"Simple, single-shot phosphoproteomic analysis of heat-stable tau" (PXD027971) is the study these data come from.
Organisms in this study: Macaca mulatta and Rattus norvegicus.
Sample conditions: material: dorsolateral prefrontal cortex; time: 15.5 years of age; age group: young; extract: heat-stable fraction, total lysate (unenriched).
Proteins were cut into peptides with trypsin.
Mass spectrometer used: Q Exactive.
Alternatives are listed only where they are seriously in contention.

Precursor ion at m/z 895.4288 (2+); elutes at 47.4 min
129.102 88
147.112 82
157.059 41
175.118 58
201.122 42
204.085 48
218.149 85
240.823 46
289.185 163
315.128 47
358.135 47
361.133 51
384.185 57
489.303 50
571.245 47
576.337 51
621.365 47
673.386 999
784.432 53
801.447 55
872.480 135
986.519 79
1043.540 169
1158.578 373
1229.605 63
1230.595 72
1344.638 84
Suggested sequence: LSSSADAN[+0.9840]GNAQPSSLAAK
ID confidence: 98%
Lower-ranked matches: none close
Modified residues: deamidation on N8
Error: -3.3 ppm
Explained intensity: 85%
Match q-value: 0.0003
Order not shown by the fragments: L1-S2, S3-A5, S15-L16
Marked peaks:
147.112 y1
218.149 y2
289.185 y3
489.303 y5
576.337 y6
673.386 y7
801.447 y8
872.480 y9
986.519 y10
1043.540 y11
1158.578 y12
1229.605 y13
1344.638 y14
201.122 b2
129.102 y1-H2O
358.135 internal AN[+0.9840]GN
361.133 internal SSAD
384.185 internal AQPS